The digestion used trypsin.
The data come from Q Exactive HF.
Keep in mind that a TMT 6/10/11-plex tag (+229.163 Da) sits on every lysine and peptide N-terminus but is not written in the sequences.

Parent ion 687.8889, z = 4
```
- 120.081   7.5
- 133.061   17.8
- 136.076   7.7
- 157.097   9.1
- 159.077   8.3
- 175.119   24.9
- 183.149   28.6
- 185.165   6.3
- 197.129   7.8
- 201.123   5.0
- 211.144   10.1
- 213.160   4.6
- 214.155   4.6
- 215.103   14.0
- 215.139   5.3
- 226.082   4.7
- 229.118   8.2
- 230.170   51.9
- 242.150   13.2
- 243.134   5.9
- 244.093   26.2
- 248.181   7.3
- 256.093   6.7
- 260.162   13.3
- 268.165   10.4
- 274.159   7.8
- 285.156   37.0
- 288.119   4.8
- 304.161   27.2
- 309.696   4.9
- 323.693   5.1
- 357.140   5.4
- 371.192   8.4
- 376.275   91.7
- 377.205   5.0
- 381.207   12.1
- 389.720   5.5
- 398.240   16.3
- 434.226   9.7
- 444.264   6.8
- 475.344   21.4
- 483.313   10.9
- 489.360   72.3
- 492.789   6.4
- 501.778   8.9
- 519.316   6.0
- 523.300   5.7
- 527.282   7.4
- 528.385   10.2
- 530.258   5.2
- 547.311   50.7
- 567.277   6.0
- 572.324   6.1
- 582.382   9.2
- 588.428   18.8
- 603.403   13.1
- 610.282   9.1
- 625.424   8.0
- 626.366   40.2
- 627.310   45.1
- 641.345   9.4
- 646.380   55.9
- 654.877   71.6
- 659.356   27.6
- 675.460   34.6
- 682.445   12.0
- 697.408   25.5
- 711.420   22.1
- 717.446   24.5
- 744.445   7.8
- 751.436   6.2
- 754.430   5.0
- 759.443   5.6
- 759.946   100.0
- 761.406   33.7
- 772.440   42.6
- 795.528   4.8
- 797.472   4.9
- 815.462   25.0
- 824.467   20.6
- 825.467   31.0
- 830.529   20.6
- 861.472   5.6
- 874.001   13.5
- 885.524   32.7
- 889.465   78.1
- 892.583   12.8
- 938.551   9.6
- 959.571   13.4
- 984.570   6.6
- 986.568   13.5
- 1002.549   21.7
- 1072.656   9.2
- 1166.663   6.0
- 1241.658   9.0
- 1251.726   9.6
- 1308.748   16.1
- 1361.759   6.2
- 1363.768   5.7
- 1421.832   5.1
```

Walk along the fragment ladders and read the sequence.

The 4+ precursor ion, m/z 687.8889, has neutral mass 2747.526 Da.

For the y series, read from the C-terminus and start from water plus a proton (19.018):
y1 175.119: +156.101 = R
y2 304.161: +129.042 = E
y4 530.258: +226.097 = tentatively E + P, order unknown
y5 627.310: +97.052 = P
y6 984.570: +357.260 = K(+229.16)
y 1251.726: +267.156 = residues not identified by this step
y 1308.748: +57.022 = G
y 1421.832: +113.084 = L/I
Interval from the last y ion to the full peptide (MH+): 1326.70 = residues not identified by this step

In the b series, reading runs from the N-terminus and begins at a proton (1.007):
b1 377.205: +376.198 = M(+15.99) with the terminal +229.16
b2 434.226: +57.021 = G
b3 547.311: +113.085 = L/I
b4 646.380: +99.069 = V
b5 761.406: +115.026 = D
b6 889.465: +128.059 = Q
b7 1002.549: +113.084 = L/I

From b 1002.549, y 1421.832 and the neutral mass: 325.16 = residues not identified by this step

Reading, N- to C-terminus: M[Oxidation]GLVDQL<325.16>LG<267.156>KP<226.097>ER (unresolved stretches are given as masses). L = Leu or Ile.

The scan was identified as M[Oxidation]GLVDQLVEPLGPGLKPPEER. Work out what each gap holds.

Gap 325.16 -> VEP (325.164)
Gap 267.156 -> PGL (267.158)
Gap 226.097 -> PE (226.095)
The peptide's calculated mass is 2747.530 Da.

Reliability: 0.99
Matched peaks: y1 = 175.119; int PL-CO = 183.149; int LV-CO = 185.165; int VE-CO = 201.123; int PL = 211.144; int LV = 213.160; int QL-CO = 214.155; int VD = 215.103; int VE = 229.118; intact tag = 230.170; int QL = 242.150; int DQ = 244.093; int PLG = 268.165; y2 = 304.161; b1 = 377.205; b2 = 434.226; b3-CH4SO = 483.313; y6^2+ = 492.789; a3 = 519.316; y4 = 530.258; b3 = 547.311; b4-CH4SO = 582.382; y5-NH3 = 610.282; int PGLK = 625.424; y9^2+ = 626.366; y5 = 627.310; b4 = 646.380; y10^2+ = 654.877; b5-CH4SO = 697.408; y11^2+ = 711.420; y12-NH3^2+ = 751.436; y12^2+ = 759.946; b5 = 761.406; y19^3+ = 772.440; y13-H2O^2+ = 815.462; y13^2+ = 824.467; b6-CH4SO = 825.467; a6 = 861.472; y14^2+ = 874.001; b6 = 889.465; b7-CH4SO = 938.551; y6 = 984.570; b7 = 1002.549; b9-CH4SO = 1166.663; y9 = 1251.726; y10 = 1308.748; y11 = 1421.832